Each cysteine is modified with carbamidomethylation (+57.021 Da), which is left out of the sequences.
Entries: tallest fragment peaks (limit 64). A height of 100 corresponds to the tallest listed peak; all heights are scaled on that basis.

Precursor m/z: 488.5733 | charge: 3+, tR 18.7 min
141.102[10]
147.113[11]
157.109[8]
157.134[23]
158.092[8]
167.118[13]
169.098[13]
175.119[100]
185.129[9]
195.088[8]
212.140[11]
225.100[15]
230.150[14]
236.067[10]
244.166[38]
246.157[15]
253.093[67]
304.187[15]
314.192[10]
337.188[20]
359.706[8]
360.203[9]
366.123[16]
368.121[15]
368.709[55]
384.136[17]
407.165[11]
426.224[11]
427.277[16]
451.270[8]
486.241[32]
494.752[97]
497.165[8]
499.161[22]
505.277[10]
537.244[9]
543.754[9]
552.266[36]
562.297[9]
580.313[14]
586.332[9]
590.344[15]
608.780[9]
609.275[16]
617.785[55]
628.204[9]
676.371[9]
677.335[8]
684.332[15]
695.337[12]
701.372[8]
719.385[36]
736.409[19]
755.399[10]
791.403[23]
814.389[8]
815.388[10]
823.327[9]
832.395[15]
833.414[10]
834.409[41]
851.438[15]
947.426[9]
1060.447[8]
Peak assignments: 157.109 -> y1-H2O; 158.092 -> y1-NH3; 175.119 -> y1; 212.140 -> b2-H2O; 225.100 -> internal DH-CO; 230.150 -> b2; 253.093 -> internal DH; 304.187 -> y4 2+; 314.192 -> y2-NH3; 359.706 -> y5-H2O 2+; 368.121 -> internal DHD; 368.709 -> y5 2+; 384.136 -> internal MDH; 426.224 -> y6 2+; 427.277 -> y3-NH3; 486.241 -> y7-NH3 2+; 494.752 -> y7 2+; 497.165 -> internal DHDE; 499.161 -> internal MDHD; 543.754 -> y8-NH3 2+; 552.266 -> y8 2+; 562.297 -> internal EYLR; 590.344 -> y4-NH3; 608.780 -> y9-H2O 2+; 609.275 -> y9-NH3 2+; 617.785 -> y9 2+; 719.385 -> y5-NH3; 736.409 -> y5; 834.409 -> y6-NH3; 851.438 -> y6
Match: TKMDHDEYLRR
Confidence in the match: 99%
Modified residues: none; Precursor mass error: -0.4 ppm; Share of listed intensity explained: 65%; Bond coverage: 7 of 10; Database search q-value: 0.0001; Source protein: Glucose-6-phosphate 1-dehydrogenase (MMYC01_200563, A0A175WGN5); Taxon: Madurella mycetomatis; Observed mass: 1462.698 Da; Order taken from the database: T1-K2, Y8-R10

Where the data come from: Sample organism: Madurella mycetomatis. Conditions of this sample: strain: MM55; material: mycelia; treatment: iron limitation; time: 7 days; medium: iron-deplete yeast nitrogen base with glucose and glutamine, pH 6.5; extract: SDS lysate, FASP tryptic digest. The protein sample was treated with trypsin for digestion. Recorded with HCD fragmentation (instrument: Q Exactive).